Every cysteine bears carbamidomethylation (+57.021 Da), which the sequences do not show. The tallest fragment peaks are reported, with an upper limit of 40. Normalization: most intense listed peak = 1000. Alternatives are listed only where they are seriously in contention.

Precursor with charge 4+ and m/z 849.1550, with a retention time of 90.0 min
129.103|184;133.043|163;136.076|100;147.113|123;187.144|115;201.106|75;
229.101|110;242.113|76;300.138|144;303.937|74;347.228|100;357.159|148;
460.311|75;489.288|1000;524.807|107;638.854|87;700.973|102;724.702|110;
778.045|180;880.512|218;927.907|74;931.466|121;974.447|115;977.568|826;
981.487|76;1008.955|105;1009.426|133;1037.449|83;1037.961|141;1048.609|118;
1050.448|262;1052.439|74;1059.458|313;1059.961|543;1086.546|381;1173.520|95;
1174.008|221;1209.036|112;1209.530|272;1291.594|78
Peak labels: 147.11: y1 +K, 347.23: y3 +SI, 460.31: y4 +I, 880.51: y8, 977.57: y9 +P, 489.29: y9^2, 1048.61: y10 +A, 524.81: y10^2, 638.85: y12^2 +PM, 1059.46: b17^2, 1173.52: b19^2 +PM, 1209.04: b20^2 +A, 129.10: y1-18, 1050.45: b17-18^2, 201.11: internal-PM-28, 229.10: internal-PM, 242.11: internal-PGS, 300.14: internal-PMA, 357.16: internal-MAPG, 133.04: Imm-C(cam), 136.08: Imm-Y, 1059.96: b17^2 13C, 1209.53: b20^2 13C
Assignment: VKMDCQECPEGYRVTYTPMAPGSYLISIK
P(correct): 90%
Modified residues: only the fixed ones
Matched intensity: 71%
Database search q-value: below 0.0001
Protein: Filamin-A (Flna, Q8BTM8)
Protein's organism: Mus musculus
Observed mass: 3392.591 Da
Residues whose order the peaks leave open: V1-T17, P18-M19, G22-L25, S27-I28

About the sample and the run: The sample originates from Mus musculus. The protease here was trypsin. The spectra come from Q Exactive HF-X, and fragmentation was by HCD.